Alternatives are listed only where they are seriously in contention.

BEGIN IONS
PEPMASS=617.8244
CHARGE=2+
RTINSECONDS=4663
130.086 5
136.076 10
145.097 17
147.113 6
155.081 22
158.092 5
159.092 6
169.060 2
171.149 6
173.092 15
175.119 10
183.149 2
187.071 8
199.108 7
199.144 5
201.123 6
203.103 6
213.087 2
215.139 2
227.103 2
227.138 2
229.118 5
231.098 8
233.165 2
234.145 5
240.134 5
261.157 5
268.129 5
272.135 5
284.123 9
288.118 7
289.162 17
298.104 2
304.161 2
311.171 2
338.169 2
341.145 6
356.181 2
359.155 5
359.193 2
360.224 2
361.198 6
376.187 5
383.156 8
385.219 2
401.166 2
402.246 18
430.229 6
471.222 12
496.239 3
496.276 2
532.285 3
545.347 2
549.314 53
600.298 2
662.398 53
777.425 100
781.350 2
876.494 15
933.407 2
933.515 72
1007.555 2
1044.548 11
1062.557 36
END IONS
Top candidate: ATEGVDIFLGGR (99%)
Modified residues: none
Calculated mass: 1233.6354 Da
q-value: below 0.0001
Protein's organism: Cajanus cajan
Observed mass: 1233.634 Da
Stretches of unproven order: A1-T2
Identified fragments:
m/z 145.097: a2
m/z 155.081: b2-H2O
m/z 158.092: y1-NH3
m/z 169.060: int(EG-H2O)
m/z 173.092: b2
m/z 175.119: y1
m/z 187.071: int(EG)
m/z 201.123: int(DI-CO)
m/z 203.103: int(TE-CO)
m/z 213.087: int(TE-H2O)
m/z 229.118: int(DI)
m/z 231.098: int(TE)
m/z 233.165: int(IF-CO)
m/z 261.157: int(IF)
m/z 272.135: y3-NH3
m/z 284.123: b3-H2O
m/z 288.118: int(TEG)
m/z 289.162: y3
m/z 341.145: b4-H2O
m/z 359.155: b4
m/z 376.187: int(DIF)
m/z 385.219: y4-NH3
m/z 401.166: int(EGVD)
m/z 402.246: y4
m/z 532.285: y5-NH3
m/z 549.314: y5
m/z 662.398: y6
m/z 777.425: y7
m/z 876.494: y8
m/z 933.515: y9
m/z 1044.548: y10-H2O
m/z 1062.557: y10

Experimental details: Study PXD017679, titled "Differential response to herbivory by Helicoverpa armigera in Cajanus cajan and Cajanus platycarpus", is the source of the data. The sample under study is from Cajanus cajan. Cleaved with trypsin. Mass spectrometer used: Q Exactive HF.